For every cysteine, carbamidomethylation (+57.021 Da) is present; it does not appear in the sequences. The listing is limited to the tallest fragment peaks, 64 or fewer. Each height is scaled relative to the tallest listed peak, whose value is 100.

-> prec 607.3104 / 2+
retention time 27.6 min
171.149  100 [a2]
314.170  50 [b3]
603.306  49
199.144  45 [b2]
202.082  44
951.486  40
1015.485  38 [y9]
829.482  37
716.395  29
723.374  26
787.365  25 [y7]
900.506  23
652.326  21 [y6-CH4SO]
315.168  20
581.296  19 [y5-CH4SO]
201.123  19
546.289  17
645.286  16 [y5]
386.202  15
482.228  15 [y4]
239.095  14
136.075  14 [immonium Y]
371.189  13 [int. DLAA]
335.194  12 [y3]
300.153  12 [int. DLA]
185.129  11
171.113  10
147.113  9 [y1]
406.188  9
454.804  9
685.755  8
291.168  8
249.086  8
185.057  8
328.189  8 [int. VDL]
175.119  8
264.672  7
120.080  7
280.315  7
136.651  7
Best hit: VVDLAAYM[+15.9949]TSK
Estimated confidence: 99%
PTMs: oxidation on M8 | Monoisotopic mass: 1212.6060 Da | Bonds covered: 7 of 10 | Measured neutral mass: 1212.606 Da

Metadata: The peptides result from digestion with trypsin. Acquired on Q Exactive HF with HCD.